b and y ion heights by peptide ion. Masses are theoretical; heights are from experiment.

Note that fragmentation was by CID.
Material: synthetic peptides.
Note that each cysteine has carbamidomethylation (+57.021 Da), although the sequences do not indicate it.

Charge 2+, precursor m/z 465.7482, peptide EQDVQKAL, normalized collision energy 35
-----
132.102 ... 4 y1
203.139 ... 27 y2
258.108 ... 11 b2
331.234 ... 91 y3
364.682 ... 7 b6 2+
373.135 ... 9 b3
400.201 ... 80 b7 2+
401.227 ... 29 y7 2+
459.293 ... 100 y4
558.361 ... 16 y5
600.262 ... 9 b5
673.388 ... 38 y6
728.357 ... 16 b6
799.394 ... 27 b7
801.446 ... 11 y7
-----

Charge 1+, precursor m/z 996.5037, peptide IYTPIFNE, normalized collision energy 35
-----
409.172 ... 6 y3
475.255 ... 2 b4
522.256 ... 1 y4
588.339 ... 6 b5
619.309 ... 100 y5
720.356 ... 40 y6
735.408 ... 26 b6
849.451 ... 10 b7
883.420 ... 9 y7
-----

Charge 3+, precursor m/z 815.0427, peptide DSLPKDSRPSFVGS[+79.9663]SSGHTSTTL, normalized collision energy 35
-----
316.150 ... 1 b3
328.666 ... 1 b6 2+
334.197 ... 3 y3
421.229 ... 3 y4
498.759 ... 4 b9 2+
522.277 ... 6 y5
541.298 ... 3 b5
542.275 ... 3 b10 2+
607.258 ... 4 y12 2+
615.809 ... 6 b11 2+
656.325 ... 43 b6
659.336 ... 19 y6
665.344 ... 30 b12 2+
680.793 ... 7 y13 2+
693.854 ... 13 b13 2+
716.357 ... 17 y7
724.309 ... 9 y14 2+
743.357 ... 6 b7
772.835 ... 10 y15 2+
777.353 ... 100 b14 2+
803.389 ... 59 y8
820.869 ... 1 b15 2+
894.402 ... 37 y17 2+
899.458 ... 1 b8
951.915 ... 9 y18 2+
1011.949 ... 6 b19 2+
1015.963 ... 13 y19 2+
1055.465 ... 16 b20 2+
1057.420 ... 3 y10
1064.489 ... 33 y20 2+
1105.989 ... 4 b21 2+
1114.441 ... 4 y11
1121.031 ... 1 y21 2+
1164.547 ... 3 y22 2+
1213.510 ... 1 y12
1544.663 ... 4 y15
-----

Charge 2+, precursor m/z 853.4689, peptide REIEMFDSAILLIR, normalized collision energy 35
-----
286.151 ... 2 b2
288.203 ... 1 y2
399.235 ... 1 b3
401.287 ... 2 y3
514.371 ... 3 y4
528.278 ... 13 b4
540.245 ... 2 b9 2+
596.787 ... 3 b10 2+
627.455 ... 2 y5
653.329 ... 2 b11 2+
659.318 ... 4 b5
698.492 ... 3 y6
709.871 ... 2 b12 2+
710.897 ... 1 y12 2+
785.524 ... 100 y7
806.387 ... 6 b6
900.551 ... 7 y8
921.413 ... 88 b7
1008.445 ... 2 b8
1047.620 ... 7 y9
1079.483 ... 14 b9
1178.660 ... 21 y10
1192.567 ... 15 b10
1305.651 ... 12 b11
1307.703 ... 5 y11
1418.735 ... 9 b12
1420.787 ... 9 y12
1531.819 ... 13 b13
1549.829 ... 8 y13
-----

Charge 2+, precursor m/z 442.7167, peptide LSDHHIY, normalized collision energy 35
-----
182.081 ... 39 y1
201.123 ... 12 b2
285.145 ... 3 y4 2+
295.165 ... 36 y2
316.150 ... 7 b3
342.659 ... 13 y5 2+
352.180 ... 100 b6 2+
386.175 ... 87 y6 2+
432.224 ... 10 y3
453.209 ... 3 b4
569.283 ... 24 y4
590.268 ... 85 b5
684.310 ... 35 y5
703.352 ... 62 b6
771.342 ... 32 y6
-----

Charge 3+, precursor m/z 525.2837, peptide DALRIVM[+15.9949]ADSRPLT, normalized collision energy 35
-----
187.071 ... 6 b2
228.632 ... 1 b4 2+
233.150 ... 2 y2
300.155 ... 4 b3
330.202 ... 6 y3
334.708 ... 9 b6 2+
380.203 ... 6 y7 2+
408.226 ... 36 b7 2+
443.744 ... 19 b8 2+
453.721 ... 30 y8 2+
456.257 ... 5 b4
486.303 ... 17 y4
501.258 ... 40 b9 2+
503.255 ... 38 y9 2+
544.774 ... 8 b10 2+
559.797 ... 4 y10 2+
569.341 ... 9 b5
573.336 ... 31 y5
622.824 ... 24 b11 2+
637.848 ... 15 y11 2+
668.409 ... 18 b6
671.351 ... 26 b12 2+
688.362 ... 21 y6
694.390 ... 70 y12 2+
727.893 ... 100 b13 2+
729.909 ... 4 y13 2+
759.400 ... 21 y7
815.444 ... 6 b7
886.482 ... 2 b8
906.435 ... 5 y8
-----

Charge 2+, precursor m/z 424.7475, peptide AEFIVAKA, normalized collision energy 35
-----
201.087 ... 44 b2
218.150 ... 8 y2
289.187 ... 13 y3
324.708 ... 13 y6 2+
348.155 ... 20 b3
380.224 ... 64 b7 2+
388.255 ... 32 y4
389.229 ... 7 y7 2+
461.239 ... 27 b4
501.340 ... 25 y5
560.308 ... 18 b5
631.345 ... 22 b6
648.408 ... 100 y6
759.440 ... 17 b7
777.451 ... 1 y7
-----

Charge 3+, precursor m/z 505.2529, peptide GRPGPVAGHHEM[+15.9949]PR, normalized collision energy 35
-----
214.130 ... 3 b2
272.172 ... 1 y2
311.183 ... 4 b3
343.158 ... 7 y5 2+
411.687 ... 2 y6 2+
415.225 ... 6 b9 2+
419.207 ... 3 y3
440.198 ... 2 y7 2+
475.717 ... 2 y8 2+
483.754 ... 100 b10 2+
548.250 ... 9 y4
564.325 ... 1 b6
573.777 ... 1 y10 2+
621.793 ... 4 b12 2+
635.362 ... 3 b7
650.814 ... 11 y12 2+
685.309 ... 10 y5
692.384 ... 4 b8
829.443 ... 5 b9
-----

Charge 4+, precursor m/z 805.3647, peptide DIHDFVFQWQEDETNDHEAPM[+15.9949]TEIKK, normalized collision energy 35
-----
314.640 ... 4 b5 2+
400.541 ... 1 y10 3+
431.739 ... 3 y7 2+
437.708 ... 3 b7 2+
467.257 ... 2 y8 2+
481.204 ... 4 b4
501.738 ... 8 b8 2+
517.334 ... 1 y4
531.779 ... 2 y9 2+
553.595 ... 2 y14 3+
591.937 ... 1 y15 3+
594.777 ... 13 b9 2+
600.308 ... 4 y10 2+
618.382 ... 2 y5
628.273 ... 6 b5
634.951 ... 3 y16 3+
657.822 ... 2 y11 2+
658.807 ... 7 b10 2+
677.637 ... 9 y17 3+
714.843 ... 8 y12 2+
719.636 ... 2 b17 3+
723.328 ... 17 b11 2+
727.341 ... 37 b6
739.664 ... 48 y18 3+
762.651 ... 3 b18 3+
765.417 ... 14 y6
780.841 ... 6 b12 2+
782.350 ... 15 y19 3+
786.330 ... 3 b19 3+
829.888 ... 11 y14 2+
831.373 ... 10 y20 3+
862.470 ... 4 y7
864.395 ... 5 y21 3+
867.692 ... 1 b21 3+
874.409 ... 21 b7
887.402 ... 57 y15 2+
895.886 ... 3 b14 2+
901.375 ... 2 b22 3+
913.418 ... 3 y22 3+
933.507 ... 3 y8
944.389 ... 11 b23 3+
951.923 ... 100 y16 2+
952.908 ... 39 b15 2+
982.084 ... 1 b24 3+
997.447 ... 7 y24 3+
1002.468 ... 49 b8
1010.421 ... 2 b16 2+
1015.952 ... 52 y17 2+
1024.782 ... 1 b25 3+
1035.142 ... 2 y25 3+
1062.550 ... 1 y9
1078.951 ... 4 b17 2+
1108.992 ... 64 y18 2+
1143.472 ... 8 b18 2+
1173.021 ... 5 y19 2+
1178.991 ... 2 b19 2+
1188.547 ... 9 b9
1199.609 ... 4 y10
1316.606 ... 2 b10
-----

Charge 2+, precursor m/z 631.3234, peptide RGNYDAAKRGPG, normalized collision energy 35
-----
328.173 ... 2 b3
386.215 ... 4 y4
467.741 ... 2 y9 2+
491.236 ... 10 b4
514.310 ... 4 y5
516.770 ... 33 b9 2+
524.762 ... 3 y10 2+
545.281 ... 9 b10 2+
553.273 ... 21 y11 2+
585.347 ... 11 y6
593.807 ... 3 b11 2+
606.263 ... 100 b5
656.384 ... 86 y7
677.300 ... 5 b6
748.337 ... 10 b7
771.411 ... 2 y8
876.432 ... 7 b8
934.474 ... 3 y9
1048.517 ... 2 y10
1105.538 ... 6 y11
-----

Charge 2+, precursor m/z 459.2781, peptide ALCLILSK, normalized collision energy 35
-----
147.113 ... 1 y1
185.128 ... 18 b2
234.145 ... 12 y2
345.159 ... 20 b3
347.229 ... 14 y3
367.217 ... 41 y6 2+
423.760 ... 10 y7 2+
571.327 ... 10 b5
573.397 ... 30 y5
684.411 ... 11 b6
733.428 ... 100 y6
771.443 ... 3 b7
-----

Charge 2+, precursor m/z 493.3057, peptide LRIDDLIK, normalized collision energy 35
-----
147.113 ... 16 y1
260.197 ... 12 y2
270.192 ... 5 b2
363.711 ... 3 b6 2+
373.281 ... 57 y3
383.277 ... 2 b3
420.253 ... 1 b7 2+
436.764 ... 3 y7 2+
488.308 ... 10 y4
498.303 ... 19 b4
603.335 ... 2 y5
613.330 ... 100 b5
716.419 ... 8 y6
726.414 ... 72 b6
839.499 ... 98 b7
-----

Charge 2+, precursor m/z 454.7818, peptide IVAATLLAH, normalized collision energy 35
-----
156.077 ... 1 y1
213.160 ... 30 b2
227.114 ... 3 y2
284.197 ... 5 b3
340.198 ... 6 y3
355.234 ... 6 b4
398.240 ... 2 y8 2+
554.330 ... 11 y5
569.366 ... 4 b6
625.367 ... 10 y6
682.450 ... 2 b7
696.404 ... 100 y7
795.472 ... 2 y8
-----

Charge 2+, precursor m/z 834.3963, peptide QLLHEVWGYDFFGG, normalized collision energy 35
-----
280.129 ... 18 y3
355.234 ... 2 b3
427.198 ... 10 y4
482.256 ... 1 b8 2+
492.293 ... 2 b4
542.225 ... 23 y5
563.788 ... 4 b9 2+
621.336 ... 45 b5
657.283 ... 3 y11 2+
694.835 ... 46 b11 2+
705.288 ... 15 y6
713.825 ... 3 y12 2+
720.404 ... 59 b6
762.309 ... 46 y7
768.370 ... 100 b12 2+
770.367 ... 7 y13 2+
796.880 ... 66 b13 2+
906.483 ... 63 b7
948.389 ... 67 y8
963.505 ... 17 b8
1047.457 ... 5 y9
1126.568 ... 89 b9
1176.500 ... 3 y10
1241.595 ... 24 b10
1313.559 ... 3 y11
1388.663 ... 41 b11
1426.643 ... 2 y12
-----